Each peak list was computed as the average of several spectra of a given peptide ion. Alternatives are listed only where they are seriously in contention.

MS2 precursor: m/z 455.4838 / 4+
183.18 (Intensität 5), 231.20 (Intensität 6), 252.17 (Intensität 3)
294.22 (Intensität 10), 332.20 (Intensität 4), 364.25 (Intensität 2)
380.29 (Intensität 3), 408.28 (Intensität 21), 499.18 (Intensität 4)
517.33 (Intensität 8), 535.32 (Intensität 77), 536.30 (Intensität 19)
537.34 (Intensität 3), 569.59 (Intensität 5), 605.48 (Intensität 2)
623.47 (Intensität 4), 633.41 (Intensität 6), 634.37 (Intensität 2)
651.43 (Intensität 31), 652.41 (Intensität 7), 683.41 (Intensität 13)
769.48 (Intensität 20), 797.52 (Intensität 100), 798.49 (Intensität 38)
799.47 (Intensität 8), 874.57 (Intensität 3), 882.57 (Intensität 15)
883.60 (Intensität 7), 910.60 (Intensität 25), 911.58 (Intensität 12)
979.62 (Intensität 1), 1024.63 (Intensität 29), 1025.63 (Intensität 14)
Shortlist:
1. RHNLEFINIFTDDGK [high, 98%]
Share of listed intensity explained: 80%; Bonds covered: 7 of 14; Order not shown by the fragments: R1-H2, L4-F6, T11-K15
Peak annotations: 535.32 = y5, 294.22 = b2, 408.28 = b3, 797.52 = b6, 910.60 = b7, 1024.63 = b8, 569.59 = b9^2, 517.33 = y5-18, 633.41 = b5-17, 380.29 = a3, 769.48 = a6, 882.57 = a7, 536.30 = y5 M+1, 634.37 = b5-17 M+1, 798.49 = b6 M+1, 911.58 = b7 M+1, 1025.63 = b8 M+1

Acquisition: Material from Zea mays was analysed. Note that fragmentation was by HCD. Fragment tolerance: 0.5 m/z.